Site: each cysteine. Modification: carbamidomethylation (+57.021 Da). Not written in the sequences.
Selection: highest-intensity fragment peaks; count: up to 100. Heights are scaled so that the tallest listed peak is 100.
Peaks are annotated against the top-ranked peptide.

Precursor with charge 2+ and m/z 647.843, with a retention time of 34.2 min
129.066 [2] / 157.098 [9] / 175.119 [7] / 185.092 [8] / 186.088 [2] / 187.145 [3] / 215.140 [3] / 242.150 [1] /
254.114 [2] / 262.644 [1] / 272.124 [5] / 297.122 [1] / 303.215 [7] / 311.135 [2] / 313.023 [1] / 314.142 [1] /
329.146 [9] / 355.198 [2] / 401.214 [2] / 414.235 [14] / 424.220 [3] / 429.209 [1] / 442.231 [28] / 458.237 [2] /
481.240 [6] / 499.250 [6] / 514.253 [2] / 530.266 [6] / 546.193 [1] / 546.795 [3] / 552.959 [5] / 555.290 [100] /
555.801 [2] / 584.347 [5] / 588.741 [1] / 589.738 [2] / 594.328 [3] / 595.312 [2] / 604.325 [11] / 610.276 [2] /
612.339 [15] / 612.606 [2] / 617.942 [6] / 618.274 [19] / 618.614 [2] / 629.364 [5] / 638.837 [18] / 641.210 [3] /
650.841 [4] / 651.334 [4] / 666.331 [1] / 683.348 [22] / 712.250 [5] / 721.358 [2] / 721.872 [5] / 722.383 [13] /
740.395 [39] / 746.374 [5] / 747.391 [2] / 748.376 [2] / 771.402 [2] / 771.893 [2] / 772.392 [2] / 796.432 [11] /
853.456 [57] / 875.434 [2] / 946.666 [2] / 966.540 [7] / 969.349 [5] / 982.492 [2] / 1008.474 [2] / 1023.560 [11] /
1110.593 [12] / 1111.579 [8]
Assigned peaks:
555.290: y5
853.456: y8
740.395: b8
442.231: b5
683.348: y6
638.837: precursor-H2O++
612.339: b7
414.235: a5
722.383: b8-H2O
1110.593: y11
796.432: y7
604.325: y12++
1023.560: y10
329.146: b4
157.098: a2
185.092: b2
966.540: y9
175.119: y1
499.250: b6
481.240: b6-H2O
272.124: b3
546.795: y11-H2O++
594.328: b7-H2O
424.220: b5-H2O
555.801: y11++
458.237: y4
401.214: y3
311.135: b4-H2O
355.198: int. PSGL
254.114: b3-H2O
242.150: int. LQ
Best match: SPSGLGLQPGPER (99%)
Modifications: none
Monoisotopic mass: 1293.6677 Da
Intensity explained: 75%
Bond coverage: 11 of 12
Protein match: Rho GTPase-activating protein 44 (ARHGAP44, Q17R89)

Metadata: Source species: Homo sapiens. The spectra were recorded with HCD fragmentation.